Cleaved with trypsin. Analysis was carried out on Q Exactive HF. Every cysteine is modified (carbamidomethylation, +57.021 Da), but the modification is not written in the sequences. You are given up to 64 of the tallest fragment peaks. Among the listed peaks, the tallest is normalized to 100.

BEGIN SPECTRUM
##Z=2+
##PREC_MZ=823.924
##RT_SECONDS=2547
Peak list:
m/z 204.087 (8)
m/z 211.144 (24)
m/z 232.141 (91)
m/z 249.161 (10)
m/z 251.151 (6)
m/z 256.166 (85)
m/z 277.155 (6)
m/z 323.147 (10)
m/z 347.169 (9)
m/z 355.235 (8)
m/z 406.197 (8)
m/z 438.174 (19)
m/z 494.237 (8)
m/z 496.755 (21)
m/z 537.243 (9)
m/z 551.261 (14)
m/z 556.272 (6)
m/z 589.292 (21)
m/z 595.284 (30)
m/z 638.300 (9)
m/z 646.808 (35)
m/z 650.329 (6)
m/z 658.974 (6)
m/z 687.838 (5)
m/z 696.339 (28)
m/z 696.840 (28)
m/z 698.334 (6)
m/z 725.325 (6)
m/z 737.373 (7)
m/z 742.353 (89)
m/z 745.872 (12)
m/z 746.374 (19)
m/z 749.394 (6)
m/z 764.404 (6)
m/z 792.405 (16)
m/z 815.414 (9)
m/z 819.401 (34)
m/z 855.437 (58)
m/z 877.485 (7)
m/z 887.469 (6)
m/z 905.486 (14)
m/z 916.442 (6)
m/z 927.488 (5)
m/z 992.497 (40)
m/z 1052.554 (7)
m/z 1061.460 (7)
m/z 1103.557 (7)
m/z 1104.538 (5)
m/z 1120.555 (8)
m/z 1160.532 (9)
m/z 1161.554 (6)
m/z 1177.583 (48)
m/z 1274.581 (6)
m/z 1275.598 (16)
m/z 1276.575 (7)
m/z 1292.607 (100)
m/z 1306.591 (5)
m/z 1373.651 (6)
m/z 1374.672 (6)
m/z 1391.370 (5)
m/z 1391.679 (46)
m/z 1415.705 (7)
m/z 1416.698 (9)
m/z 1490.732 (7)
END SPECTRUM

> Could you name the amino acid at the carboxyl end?
That is arginine (R).

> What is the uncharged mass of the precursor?
Multiplying (m/z − 1.00728) by 2 gives a neutral mass of 1645.833 Da.

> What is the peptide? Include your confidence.
GVVVN[Deamidated]GQHIFTFDGR
Posterior probability: 0.99

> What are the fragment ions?
y2 232.141, int. HI 251.151, b3 256.166, int. GQH 323.147, y3 347.169, b4 355.235, int. N[Deamidated]GQH 438.174, y4 494.237, y8 2+ 496.755, y10 2+ 589.292, y5 595.284, y11-NH3 2+ 638.300, y11 2+ 646.808, y12 2+ 696.339, y12 2+ 13C 696.840, y6-NH3 725.325, y6 742.353, y13 2+ 745.872, y13 2+ 13C 746.374, a8 764.404, b8 792.405, p-NH3 2+ 815.414, y7 855.437, a9 877.485, b9-H2O 887.469, b9 905.486, y8 992.497, b10 1052.554, y9 1120.555, y10 1177.583, y11-H2O 1274.581, y11 1292.607, y12-H2O 1373.651, y12 1391.679, b13 1415.705, b13 13C 1416.698, y13 1490.732

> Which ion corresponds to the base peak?
m/z 1292.607 is due to y11, that is, the last 11 residues (NGQHIFTFDGR), charge 1+.